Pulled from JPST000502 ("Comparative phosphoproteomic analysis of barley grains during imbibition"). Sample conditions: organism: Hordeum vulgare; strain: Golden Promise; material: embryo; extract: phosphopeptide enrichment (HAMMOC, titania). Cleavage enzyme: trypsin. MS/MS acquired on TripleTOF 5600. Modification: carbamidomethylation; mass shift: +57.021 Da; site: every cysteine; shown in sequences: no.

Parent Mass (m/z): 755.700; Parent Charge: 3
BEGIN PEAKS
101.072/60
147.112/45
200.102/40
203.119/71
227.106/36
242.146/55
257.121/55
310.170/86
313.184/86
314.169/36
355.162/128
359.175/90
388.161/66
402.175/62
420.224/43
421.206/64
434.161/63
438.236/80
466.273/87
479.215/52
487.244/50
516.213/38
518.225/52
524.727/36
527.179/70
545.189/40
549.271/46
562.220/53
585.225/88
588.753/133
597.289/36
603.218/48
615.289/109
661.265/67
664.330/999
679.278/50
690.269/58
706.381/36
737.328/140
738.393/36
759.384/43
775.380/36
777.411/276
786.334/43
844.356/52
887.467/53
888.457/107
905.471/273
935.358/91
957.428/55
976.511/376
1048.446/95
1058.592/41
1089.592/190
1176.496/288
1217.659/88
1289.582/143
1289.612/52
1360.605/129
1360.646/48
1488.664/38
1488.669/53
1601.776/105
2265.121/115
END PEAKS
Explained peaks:
* 147.112 = y1 +K
* 310.170 = y2 +Y
* 438.236 = y3 +Q
* 664.330 = y5 +PE
* 777.411 = y6 +I
* 905.471 = y7 +Q
* 976.511 = y8 +A
* 1089.592 = y9 +L
* 1217.659 = y10 +Q
* 359.175 = b3 +VMQ
* 615.289 = b5 +QQ
* 935.358 = b7 +CC
* 1048.446 = b8 +L
* 1176.496 = b9 +Q
* 1289.582 = b10 +L
* 1360.605 = b11 +A
* 1488.669 = b12 +Q
* 1601.776 = b13 +I
* 420.224 = y3-H2O
* 421.206 = y3-NH3
* 549.271 = y4-H2O
* 887.467 = y7-H2O
* 888.457 = y7-NH3
* 597.289 = b5-H2O
* 203.119 = a2
* 200.102 = int(AQ)
* 355.162 = int(PEQ)
* 518.225 = int(PEQY)
* 101.072 = imm. Q
ID: VMQQQCCLQLAQIPEQYK (confidence 99%)
Calculated monoisotopic mass: 2264.0752 Da
Matched intensity: 67%
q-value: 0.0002
Precursor neutral mass: 2264.078 Da
Residues whose order the peaks leave open: V1-Q3, P14-E15